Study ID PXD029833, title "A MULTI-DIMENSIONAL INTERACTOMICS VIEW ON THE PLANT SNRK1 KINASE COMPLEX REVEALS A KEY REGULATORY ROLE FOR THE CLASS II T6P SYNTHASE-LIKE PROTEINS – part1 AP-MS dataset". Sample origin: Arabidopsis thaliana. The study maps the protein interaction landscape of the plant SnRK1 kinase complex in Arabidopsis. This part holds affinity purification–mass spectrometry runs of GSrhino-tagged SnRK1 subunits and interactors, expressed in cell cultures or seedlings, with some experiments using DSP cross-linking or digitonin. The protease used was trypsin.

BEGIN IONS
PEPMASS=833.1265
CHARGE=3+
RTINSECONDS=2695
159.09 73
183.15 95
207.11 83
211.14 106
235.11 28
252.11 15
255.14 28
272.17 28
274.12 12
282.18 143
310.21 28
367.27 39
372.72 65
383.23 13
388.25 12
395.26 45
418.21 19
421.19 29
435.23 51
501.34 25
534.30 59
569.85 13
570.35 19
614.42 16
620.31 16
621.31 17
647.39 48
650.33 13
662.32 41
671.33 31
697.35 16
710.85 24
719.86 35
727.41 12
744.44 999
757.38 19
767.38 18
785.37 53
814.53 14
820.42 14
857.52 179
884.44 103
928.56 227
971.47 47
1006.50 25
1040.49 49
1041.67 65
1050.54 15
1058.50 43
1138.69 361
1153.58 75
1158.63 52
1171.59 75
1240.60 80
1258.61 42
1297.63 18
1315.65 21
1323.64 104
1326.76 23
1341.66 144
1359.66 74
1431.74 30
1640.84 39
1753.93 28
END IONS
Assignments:
| m/z | ion |
|---|---|
| 744.44 | y6+ |
| 1138.69 | y10+ |
| 928.56 | y8+ |
| 857.52 | y7+ |
| 1341.66 | b12-H2O+ |
| 282.18 | int PLA |
| 211.14 | int PL |
| 884.44 | b7+ |
| 183.15 | int PL-CO |
| 207.11 | a2+ |
| 1240.60 | b11-H2O+ |
| 1171.59 | b10+ |
| 1153.58 | b10-H2O+ |
| 1359.66 | b12+ |
| 159.09 | imm(W) |
| 372.72 | y6++ |
| 534.30 | y4+ |
| 785.37 | b6+ |
| 435.23 | y3+ |
| 1040.49 | b9-H2O+ |
| 647.39 | y5+ |
| 971.47 | b8+ |
| 395.26 | int PLAI |
| 1058.50 | b9+ |
| 1258.61 | b11+ |
| 1640.84 | b15+ |
| 719.86 | b13-H2O++ |
| 671.33 | b12-H2O++ |
| 421.19 | b3+ |
| 272.17 | y2+ |
| 255.14 | y2-NH3+ |
| 235.11 | b2+ |
| 310.21 | int PLV |
| 1753.93 | b16+ |
| 418.21 | y3-NH3+ |
| 757.38 | a6+ |
| 252.11 | int NH |
| 569.85 | y10++ |
| 383.23 | int TPLA |
| 727.41 | y6-NH3+ |
Peptide call: SFWINHVSSLSTPLAIPLVYPR 98%
Modified residues: none
Chemical formula: C119H181N29O30
Calculated monoisotopic mass: 2496.3529 Da
Precursor mass error: +1.9 ppm
Matched intensity: 85%
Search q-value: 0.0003
Precursor neutral mass: 2496.358 Da
Order not fixed by the main ion series: S1-F2, I4-H6, P13-L14, P21-R22